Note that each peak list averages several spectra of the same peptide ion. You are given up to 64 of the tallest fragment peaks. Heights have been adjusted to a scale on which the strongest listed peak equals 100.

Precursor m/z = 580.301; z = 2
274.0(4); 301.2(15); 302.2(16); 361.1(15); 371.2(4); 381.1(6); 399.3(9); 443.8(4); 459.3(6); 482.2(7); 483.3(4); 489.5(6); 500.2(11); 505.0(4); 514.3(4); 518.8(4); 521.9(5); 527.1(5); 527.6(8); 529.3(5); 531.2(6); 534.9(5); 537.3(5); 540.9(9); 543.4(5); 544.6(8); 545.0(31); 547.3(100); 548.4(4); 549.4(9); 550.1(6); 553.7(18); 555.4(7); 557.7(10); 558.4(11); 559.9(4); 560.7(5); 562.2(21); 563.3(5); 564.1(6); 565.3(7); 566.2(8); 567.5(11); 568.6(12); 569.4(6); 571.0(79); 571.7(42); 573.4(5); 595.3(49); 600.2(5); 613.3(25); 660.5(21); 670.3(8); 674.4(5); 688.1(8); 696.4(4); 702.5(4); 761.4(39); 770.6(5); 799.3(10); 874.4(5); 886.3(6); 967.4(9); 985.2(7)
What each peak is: 361.1 -> y3 +SVR | 547.3 -> y5 +GE | 660.5 -> y6 +I | 761.4 -> y7 +T | 399.3 -> b4 | 500.2 -> b5 +T | 613.3 -> b6 +I | 670.3 -> b7 +G | 799.3 -> b8 +E | 886.3 -> b9 +S | 529.3 -> y5-H2O | 482.2 -> b5-H2O | 595.3 -> b6-H2O | 967.4 -> b10-H2O | 371.2 -> a4 | 571.0 -> precursor-H2O^2 | 548.4 -> y5 isotope
Suggested sequence: E[Glu->pyro-Glu]TSVTIGESVR
Confidence in the match: very high, 99%
Modified residues: cyclisation to pyroglutamate on E1
Theoretical neutral mass: 1158.5881 Da
Taxon: Schizosaccharomyces pombe

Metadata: Source species: Schizosaccharomyces pombe. Fragmentation by CID. Expect fragment mass errors of up to 0.5 m/z.